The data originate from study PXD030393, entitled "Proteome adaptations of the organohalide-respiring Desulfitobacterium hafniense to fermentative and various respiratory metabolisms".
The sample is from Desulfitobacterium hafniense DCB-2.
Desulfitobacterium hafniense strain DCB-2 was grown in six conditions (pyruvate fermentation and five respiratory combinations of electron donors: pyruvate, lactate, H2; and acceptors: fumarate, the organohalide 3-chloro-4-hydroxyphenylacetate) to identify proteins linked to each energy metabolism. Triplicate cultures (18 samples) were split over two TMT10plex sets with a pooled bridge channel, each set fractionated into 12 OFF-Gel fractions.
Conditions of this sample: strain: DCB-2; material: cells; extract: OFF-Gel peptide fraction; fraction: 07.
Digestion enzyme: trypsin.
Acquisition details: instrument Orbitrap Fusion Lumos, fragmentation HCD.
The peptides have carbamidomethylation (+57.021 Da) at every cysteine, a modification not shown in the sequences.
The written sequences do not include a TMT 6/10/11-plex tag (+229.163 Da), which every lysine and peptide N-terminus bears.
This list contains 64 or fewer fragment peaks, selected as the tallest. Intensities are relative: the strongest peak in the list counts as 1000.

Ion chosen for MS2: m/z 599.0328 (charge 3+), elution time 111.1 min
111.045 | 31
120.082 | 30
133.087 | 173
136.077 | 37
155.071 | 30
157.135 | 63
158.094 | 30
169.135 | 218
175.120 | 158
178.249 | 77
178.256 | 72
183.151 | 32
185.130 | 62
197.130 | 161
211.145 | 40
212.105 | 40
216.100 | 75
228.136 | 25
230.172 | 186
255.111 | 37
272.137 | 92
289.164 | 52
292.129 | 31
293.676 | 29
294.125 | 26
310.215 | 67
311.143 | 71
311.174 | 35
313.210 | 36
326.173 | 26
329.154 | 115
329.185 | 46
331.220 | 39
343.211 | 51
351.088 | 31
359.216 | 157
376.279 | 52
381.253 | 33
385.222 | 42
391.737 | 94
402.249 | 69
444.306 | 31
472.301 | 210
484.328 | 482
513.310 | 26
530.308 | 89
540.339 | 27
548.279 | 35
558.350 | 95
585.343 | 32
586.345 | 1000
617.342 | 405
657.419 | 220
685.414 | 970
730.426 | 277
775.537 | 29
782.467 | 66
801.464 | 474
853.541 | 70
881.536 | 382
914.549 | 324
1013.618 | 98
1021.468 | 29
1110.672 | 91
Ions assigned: 175.120 y1, 289.164 y2, 402.249 y3, 530.308 y4, 617.342 y5, 730.426 y6, 801.464 y7, 914.549 y8, 1013.618 y9, 1110.672 y10, 359.216 b1, 472.301 b2, 586.345 b3, 685.414 b4, 782.467 b5, 881.536 b6, 158.094 y1-NH3, 272.137 y2-NH3, 385.222 y3-NH3, 331.220 a1, 444.306 a2, 558.350 a3, 657.419 a4, 853.541 a6, 157.135 IA-CO internal, 169.135 VP-CO internal, 185.130 IA internal, 197.130 VP internal, 216.100 SQ internal, 228.136 LN internal, 310.215 PVI internal, 311.174 NVP internal, 329.185 LSQ internal, 381.253 PVIA internal, 230.172 cleaved tag
What it could be:
- ELNVPVIALSQLNR (confidence 0.99)
Mods: only the fixed ones
Theoretical neutral mass: 1794.0566 Da
Backbone bonds with an ion: 13 of 13
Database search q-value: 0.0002
Neutral mass: 1794.077 Da
Order not shown by the fragments: none